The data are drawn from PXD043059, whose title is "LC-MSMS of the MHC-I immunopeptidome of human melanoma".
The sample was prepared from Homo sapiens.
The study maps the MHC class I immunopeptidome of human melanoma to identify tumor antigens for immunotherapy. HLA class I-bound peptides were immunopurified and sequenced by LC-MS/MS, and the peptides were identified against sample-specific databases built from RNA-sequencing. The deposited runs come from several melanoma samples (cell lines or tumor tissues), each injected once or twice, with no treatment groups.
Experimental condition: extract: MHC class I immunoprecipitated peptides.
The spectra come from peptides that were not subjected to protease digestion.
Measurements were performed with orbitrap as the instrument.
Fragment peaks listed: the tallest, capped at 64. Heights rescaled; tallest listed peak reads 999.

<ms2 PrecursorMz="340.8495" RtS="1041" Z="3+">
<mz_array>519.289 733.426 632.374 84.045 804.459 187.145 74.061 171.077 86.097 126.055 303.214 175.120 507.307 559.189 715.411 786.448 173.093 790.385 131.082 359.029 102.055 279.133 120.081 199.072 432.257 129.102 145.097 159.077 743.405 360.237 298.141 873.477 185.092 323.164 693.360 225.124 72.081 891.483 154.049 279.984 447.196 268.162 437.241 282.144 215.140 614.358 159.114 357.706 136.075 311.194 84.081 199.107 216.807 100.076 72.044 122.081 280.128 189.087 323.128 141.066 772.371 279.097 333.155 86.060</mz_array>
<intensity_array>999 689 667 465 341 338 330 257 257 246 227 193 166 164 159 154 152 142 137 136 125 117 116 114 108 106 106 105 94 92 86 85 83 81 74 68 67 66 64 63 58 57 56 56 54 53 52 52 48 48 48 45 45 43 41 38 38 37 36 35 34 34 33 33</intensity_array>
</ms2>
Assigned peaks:
175.120 y(1)
303.214 y(2)
432.257 y(3)
519.289 y(4)
632.374 y(5)
733.426 y(6)
804.459 y(7)
891.483 y(8)
614.358 y(5)-H2O
715.411 y(6)-H2O
786.448 y(7)-H2O
873.477 y(8)-H2O
437.241 y(8)-H2O^2
199.072 b(2)-H2O
102.055 a(1)
189.087 a(2)
131.082 internal SA-CO
141.066 internal SA-H2O
145.097 internal AT-CO
159.077 internal SA
173.093 internal AT
187.145 internal TL-CO
215.140 internal TL
74.061 T immonium
84.045 E-H2O immonium
84.081 K-NH3 immonium
86.097 L/I immonium
Proposed peptide: ESATLSEKR (prob. 99%)
Molecular formula: C41H73N13O17; Theoretical neutral mass: 1019.5247 Da; Backbone bonds with an ion: 8 of 8; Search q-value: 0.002; Order not shown by the fragments: none